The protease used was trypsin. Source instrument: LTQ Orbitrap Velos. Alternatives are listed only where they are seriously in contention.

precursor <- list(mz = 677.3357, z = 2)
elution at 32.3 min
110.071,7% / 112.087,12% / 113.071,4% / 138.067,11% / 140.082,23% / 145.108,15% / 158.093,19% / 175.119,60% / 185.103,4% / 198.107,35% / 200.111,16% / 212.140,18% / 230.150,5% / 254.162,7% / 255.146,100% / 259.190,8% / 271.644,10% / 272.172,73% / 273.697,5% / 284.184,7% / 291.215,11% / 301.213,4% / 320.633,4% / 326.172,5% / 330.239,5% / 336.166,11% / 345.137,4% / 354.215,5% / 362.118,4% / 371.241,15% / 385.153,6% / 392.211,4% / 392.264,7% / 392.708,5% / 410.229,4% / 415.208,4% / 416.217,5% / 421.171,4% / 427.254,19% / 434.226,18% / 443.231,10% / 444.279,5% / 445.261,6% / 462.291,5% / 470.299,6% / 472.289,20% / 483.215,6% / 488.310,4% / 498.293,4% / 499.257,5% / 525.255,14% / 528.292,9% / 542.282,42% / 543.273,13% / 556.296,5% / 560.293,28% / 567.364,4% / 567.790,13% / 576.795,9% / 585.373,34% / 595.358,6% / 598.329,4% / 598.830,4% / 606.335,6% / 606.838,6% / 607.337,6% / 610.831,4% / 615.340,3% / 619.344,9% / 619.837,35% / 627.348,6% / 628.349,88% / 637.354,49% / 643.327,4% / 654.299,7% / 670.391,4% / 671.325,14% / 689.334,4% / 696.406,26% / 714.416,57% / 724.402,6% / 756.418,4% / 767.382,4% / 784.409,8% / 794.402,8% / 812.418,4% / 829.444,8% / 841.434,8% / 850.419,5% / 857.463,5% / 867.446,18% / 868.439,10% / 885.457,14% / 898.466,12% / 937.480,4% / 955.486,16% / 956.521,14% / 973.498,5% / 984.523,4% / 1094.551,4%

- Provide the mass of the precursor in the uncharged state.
  1352.657 Da [(m/z − 1.00728) × 2].

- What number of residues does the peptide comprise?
  10 amino acid residues.

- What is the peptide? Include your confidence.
  1. [iTRAQ4plex]-RGS[Phospho]DELTVPR	0.99

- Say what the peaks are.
  y2-NH3	255.146
p-H3PO4++	628.349
y2	272.172
y1	175.119
y6	714.416
b4-H3PO4	542.282
y5	585.373
y6-H2O	696.406
y4	472.289
b3-H3PO4	427.254
y1-NH3	158.093
y9-H3PO4	955.486
y3	371.241
intact tag	145.108
b5-H3PO4	671.325
b7-H3PO4	885.457
immonium R-NH3	112.087
y8-H3PO4	898.466
b5-H3PO4++	336.166
b7-H3PO4++	443.231
y7	829.444
b6-H3PO4	784.409
y2-H2O	254.162
y5-H2O++	284.184
b5++	385.153
b7-H2O++	483.215
b6-H3PO4++	392.708
a2	330.239
y3-NH3	354.215
b1	301.213
b8-H3PO4	984.523
y7-NH3	812.418
y5-H2O	567.364

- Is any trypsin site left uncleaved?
  1, C-terminal to R1.

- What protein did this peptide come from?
  SRC kinase signaling inhibitor 1 (SRCIN1, Q9C0H9), residues 985 to 994.